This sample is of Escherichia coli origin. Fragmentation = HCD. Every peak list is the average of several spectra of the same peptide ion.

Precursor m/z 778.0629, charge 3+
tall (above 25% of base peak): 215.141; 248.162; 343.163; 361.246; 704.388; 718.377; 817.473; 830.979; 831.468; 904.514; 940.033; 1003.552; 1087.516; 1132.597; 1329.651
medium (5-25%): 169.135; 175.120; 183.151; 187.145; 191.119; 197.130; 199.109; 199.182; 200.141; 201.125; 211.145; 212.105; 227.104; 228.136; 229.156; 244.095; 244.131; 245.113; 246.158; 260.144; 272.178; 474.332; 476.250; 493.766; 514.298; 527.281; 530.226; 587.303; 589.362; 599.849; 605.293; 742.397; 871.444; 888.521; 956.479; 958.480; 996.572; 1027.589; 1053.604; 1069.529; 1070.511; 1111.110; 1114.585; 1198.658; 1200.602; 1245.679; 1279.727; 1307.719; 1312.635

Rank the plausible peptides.
MKTGPLNESELEWLDDILTK
Match confidence: secure, 99%

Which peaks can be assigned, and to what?
y2 at 248.162, y3 at 361.246, y4 at 474.332, y5 at 589.362, y6 at 704.388, y7 at 817.473, y8 at 1003.552, y9 at 1132.597, y10 at 1245.679, b2 at 260.144, b7 at 742.397, b8 at 871.444, b9 at 958.480, b10 at 1087.516, b11 at 1200.602, b12 at 1329.651, y4-NH3^2+ at 229.156, y8-NH3^2+ at 493.766, y9-H2O at 1114.585, int PL-CO at 183.151, int LT-CO at 187.145, int LT-H2O at 197.130, int LN-CO at 200.141, int PL at 211.145, int LT at 215.141, int LN at 228.136, int NE at 244.095, int WLDD at 530.226